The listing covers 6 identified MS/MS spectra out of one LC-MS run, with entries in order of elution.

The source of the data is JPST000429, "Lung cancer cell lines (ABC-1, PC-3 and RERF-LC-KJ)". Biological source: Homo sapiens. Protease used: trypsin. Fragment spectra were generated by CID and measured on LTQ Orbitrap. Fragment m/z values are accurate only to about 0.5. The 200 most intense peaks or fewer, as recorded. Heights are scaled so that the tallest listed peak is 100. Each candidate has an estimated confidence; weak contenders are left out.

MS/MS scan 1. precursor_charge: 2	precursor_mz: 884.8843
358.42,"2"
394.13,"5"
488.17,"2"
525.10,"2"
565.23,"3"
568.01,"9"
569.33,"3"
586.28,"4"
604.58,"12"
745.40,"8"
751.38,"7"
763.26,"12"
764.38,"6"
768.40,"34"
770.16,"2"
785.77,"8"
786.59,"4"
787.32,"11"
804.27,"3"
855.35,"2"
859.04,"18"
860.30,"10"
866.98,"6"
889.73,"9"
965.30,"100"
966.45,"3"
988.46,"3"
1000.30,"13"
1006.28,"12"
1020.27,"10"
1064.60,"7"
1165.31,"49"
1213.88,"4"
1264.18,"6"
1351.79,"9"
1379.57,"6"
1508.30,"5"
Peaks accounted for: 965.30 [y8+], 1165.31 [y10+], 763.26 [y6+], 1006.28 [b10+], 787.32 [b8-NH3+], 860.30 [y7-H2O+], 1351.79 [y12+], 745.40 [y6-H2O+], 1064.60 [y9+], 764.38 [y6+ iso1], 1379.57 [b13+], 586.28 [b6-H2O+], 966.45 [y8+ iso1], 988.46 [b10-H2O+], 804.27 [b8+], 488.17 [b5-NH3+]
Sequence: ENSSSVTVSDPEM[Oxidation]ENK, confident, 99%
Mods: oxidation on M13
Calculated monoisotopic mass: 1767.7469 Da
Taxon: Homo sapiens

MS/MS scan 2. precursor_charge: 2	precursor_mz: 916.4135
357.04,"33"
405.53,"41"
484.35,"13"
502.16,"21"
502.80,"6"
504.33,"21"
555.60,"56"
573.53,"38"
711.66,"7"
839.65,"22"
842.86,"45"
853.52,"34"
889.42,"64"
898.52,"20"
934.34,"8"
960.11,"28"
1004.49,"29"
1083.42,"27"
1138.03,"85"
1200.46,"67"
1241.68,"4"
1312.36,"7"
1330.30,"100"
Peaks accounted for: 1330.30 [b14+], 1200.46 [y13+], 573.53 [y7+], 1004.49 [y11+], 502.16 [y6+], 484.35 [y6-H2O+], 1312.36 [b14-H2O+], 502.80 [y11++], 1241.68 [b13-H2O+]
Sequence: [+42.0106]-SGGGTETPVGC[+71.0371]EAAPGGGSK, fairly confident, 90%
Taxon: Homo sapiens

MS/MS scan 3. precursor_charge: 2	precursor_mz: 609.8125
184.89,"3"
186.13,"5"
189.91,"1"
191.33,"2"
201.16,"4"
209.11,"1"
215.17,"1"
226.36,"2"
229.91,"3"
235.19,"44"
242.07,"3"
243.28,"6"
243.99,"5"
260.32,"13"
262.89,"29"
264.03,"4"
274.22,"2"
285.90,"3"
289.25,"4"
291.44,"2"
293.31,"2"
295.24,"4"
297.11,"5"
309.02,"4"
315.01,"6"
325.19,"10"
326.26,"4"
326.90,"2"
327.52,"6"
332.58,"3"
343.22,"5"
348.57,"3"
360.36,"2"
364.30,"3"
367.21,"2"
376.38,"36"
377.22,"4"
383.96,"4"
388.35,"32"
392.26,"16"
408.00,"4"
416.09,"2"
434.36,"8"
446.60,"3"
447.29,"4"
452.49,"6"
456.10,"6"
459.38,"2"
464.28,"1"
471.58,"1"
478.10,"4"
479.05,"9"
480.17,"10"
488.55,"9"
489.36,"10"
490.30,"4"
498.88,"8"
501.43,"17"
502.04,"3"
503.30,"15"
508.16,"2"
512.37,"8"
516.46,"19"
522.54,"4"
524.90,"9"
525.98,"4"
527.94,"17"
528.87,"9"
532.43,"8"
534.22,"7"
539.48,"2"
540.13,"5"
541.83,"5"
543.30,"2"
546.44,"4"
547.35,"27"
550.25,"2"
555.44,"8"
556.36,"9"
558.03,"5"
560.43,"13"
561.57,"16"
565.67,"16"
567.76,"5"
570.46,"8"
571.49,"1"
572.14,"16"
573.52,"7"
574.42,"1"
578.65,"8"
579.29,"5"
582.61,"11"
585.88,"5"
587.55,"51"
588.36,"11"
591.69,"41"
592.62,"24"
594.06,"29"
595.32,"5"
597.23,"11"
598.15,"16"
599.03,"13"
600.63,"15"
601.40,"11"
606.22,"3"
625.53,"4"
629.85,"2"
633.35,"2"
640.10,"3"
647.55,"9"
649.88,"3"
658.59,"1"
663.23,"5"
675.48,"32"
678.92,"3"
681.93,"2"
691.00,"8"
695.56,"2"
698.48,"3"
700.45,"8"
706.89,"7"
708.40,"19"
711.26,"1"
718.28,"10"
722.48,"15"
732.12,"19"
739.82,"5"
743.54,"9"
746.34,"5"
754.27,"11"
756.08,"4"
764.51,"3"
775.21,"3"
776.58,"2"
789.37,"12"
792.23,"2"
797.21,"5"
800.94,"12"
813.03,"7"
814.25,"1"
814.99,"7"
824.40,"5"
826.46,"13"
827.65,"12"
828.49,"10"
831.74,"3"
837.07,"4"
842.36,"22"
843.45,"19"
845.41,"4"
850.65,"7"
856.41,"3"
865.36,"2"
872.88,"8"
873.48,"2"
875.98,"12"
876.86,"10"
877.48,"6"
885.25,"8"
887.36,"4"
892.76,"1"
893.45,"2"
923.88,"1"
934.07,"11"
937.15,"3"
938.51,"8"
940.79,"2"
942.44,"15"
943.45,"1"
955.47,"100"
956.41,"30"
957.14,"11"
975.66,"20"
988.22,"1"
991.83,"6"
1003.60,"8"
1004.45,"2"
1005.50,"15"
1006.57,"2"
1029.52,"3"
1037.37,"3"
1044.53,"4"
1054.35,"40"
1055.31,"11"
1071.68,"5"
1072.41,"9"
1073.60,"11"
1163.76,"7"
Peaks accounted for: 675.48 [y5+], 388.35 [y3+], 975.66 [y8+], 501.43 [y4+], 942.44 [b8-NH3+], 260.32 [y2+], 789.37 [y6+], 325.19 [b3-H2O+], 718.28 [b6+], 488.55 [y8++], 700.45 [b6-H2O+], 1071.68 [y9-H2O+], 343.22 [b3+], 943.45 [b8-NH3+ iso1]
Sequence: ENVSNC[+71.0371]IQLK, fairly confident, 90%
Taxon: Homo sapiens

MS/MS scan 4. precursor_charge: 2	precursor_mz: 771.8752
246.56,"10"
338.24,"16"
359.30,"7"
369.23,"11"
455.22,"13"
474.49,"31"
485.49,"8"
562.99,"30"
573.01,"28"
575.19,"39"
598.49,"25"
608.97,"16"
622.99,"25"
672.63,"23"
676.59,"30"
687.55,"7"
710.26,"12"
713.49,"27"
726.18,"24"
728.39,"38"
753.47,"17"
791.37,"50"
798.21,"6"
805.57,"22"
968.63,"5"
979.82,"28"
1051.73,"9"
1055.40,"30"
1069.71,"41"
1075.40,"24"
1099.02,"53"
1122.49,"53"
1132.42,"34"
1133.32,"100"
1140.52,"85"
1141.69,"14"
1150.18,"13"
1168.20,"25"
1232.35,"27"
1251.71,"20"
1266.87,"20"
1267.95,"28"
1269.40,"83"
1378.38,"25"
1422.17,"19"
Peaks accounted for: 1140.52 [y10+], 1269.40 [y11+], 1069.71 [y9+], 575.19 [b5+], 1055.40 [b9+], 713.49 [y12-H2O++], 1378.38 [b12-H2O+], 805.57 [y7+], 1251.71 [y11-H2O+], 1141.69 [y10+ iso1], 710.26 [a6+], 968.63 [y8+]
Sequence: VC[+71.0371]EATYDTTLVEK, fairly confident, 90%
Taxon: Homo sapiens

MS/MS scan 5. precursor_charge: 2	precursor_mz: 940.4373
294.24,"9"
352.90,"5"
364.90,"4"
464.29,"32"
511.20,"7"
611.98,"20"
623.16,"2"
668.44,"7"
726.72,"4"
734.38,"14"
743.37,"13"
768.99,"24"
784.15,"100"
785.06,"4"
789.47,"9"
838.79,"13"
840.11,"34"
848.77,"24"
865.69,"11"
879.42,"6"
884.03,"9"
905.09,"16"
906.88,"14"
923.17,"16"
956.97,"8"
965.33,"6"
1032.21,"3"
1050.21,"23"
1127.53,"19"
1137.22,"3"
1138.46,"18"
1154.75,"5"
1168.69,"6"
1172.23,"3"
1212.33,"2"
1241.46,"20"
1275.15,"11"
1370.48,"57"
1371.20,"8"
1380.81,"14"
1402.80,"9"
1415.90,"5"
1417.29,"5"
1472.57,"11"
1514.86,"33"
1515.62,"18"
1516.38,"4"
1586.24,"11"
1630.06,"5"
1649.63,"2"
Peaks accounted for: 784.15 [y13++], 1370.48 [y11+], 464.29 [y4+], 848.77 [y14++], 1241.46 [y10+], 1138.46 [b10-NH3+], 884.03 [y15++], 294.24 [y2+], 364.90 [y3+], 1137.22 [b10-H2O+]
Sequence: [+42.0106]-AAEPVEDNC[+71.0371]INFVAM[+15.9949]K, fairly confident, 90%
Taxon: Homo sapiens

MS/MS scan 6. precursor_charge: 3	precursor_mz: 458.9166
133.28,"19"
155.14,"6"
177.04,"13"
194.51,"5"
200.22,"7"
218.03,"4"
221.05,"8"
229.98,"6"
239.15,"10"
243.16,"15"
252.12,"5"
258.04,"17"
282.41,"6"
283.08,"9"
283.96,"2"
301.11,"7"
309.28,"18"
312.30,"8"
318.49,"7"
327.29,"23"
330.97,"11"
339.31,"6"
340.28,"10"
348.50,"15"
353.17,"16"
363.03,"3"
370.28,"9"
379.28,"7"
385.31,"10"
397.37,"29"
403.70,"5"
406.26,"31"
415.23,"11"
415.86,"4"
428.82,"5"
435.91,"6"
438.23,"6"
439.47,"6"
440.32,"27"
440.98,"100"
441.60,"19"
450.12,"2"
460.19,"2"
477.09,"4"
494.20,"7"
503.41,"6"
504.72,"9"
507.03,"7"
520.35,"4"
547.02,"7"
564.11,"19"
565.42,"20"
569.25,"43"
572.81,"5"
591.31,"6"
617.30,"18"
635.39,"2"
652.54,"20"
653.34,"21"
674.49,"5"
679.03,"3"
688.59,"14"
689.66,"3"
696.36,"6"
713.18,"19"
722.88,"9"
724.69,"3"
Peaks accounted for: 440.98 [b5+], 327.29 [y6++], 653.34 [y6+], 309.28 [b7-H2O++], 330.97 [y2+], 283.08 [b3+], 503.41 [y10++]
Sequence: GPQSAPPSPPAGRR, confident, 98%
Mods: none
Calculated monoisotopic mass: 1373.7164 Da
Taxon: Homo sapiens